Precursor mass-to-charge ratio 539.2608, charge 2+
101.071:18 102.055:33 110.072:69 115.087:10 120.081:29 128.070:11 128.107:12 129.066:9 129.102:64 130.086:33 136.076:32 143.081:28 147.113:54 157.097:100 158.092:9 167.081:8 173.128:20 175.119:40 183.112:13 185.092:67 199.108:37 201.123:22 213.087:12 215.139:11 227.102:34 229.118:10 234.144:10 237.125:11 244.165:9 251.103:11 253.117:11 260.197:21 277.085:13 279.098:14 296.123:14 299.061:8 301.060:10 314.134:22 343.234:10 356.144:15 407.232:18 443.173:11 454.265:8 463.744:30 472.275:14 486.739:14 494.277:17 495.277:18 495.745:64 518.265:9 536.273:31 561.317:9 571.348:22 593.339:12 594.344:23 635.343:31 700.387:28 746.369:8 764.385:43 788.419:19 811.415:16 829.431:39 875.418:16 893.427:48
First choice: SPEEVEM[+15.9949]LK
Chance of being right: 99%
PTMs: oxidation on M7
Theoretical neutral mass: 1076.5060 Da
Error: +1.0 ppm
Cleavages seen: 8 of 8
Protein match: U4/U6.U5 small nuclear ribonucleoprotein 27 kDa protein (ytr, Q8I7W6)
Protein positions: 137-145
Protein's organism: Drosophila melanogaster
Annotated peaks:
157.097: a2
185.092: b2
129.102: y1-H2O
495.745: y8^2
147.113: y1
893.427: y7
764.385: y6
829.431: y7-CH4SO
199.108: internal PE-CO
227.102: internal PE
102.055: imm(E)
130.086: y1-NH3
635.343: y5
536.273: y4
463.744: y8-CH4SO^2
700.387: y6-CH4SO
314.134: b3
571.348: y5-CH4SO
201.123: internal EV-CO
260.197: y2
407.232: y3
875.418: y7-H2O
356.144: internal PEE
296.123: b3-H2O
486.739: y8-H2O^2
472.275: y4-CH4SO
277.085: internal EM[+15.9949]
443.173: b4
343.234: y3-CH4SO
229.118: internal EV
518.265: y4-H2O
746.369: y6-H2O
167.081: b2-H2O

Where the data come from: The sample derives from Drosophila melanogaster. Digestion was done with trypsin. For these measurements the instrument was Q Exactive and fragmentation was done by HCD.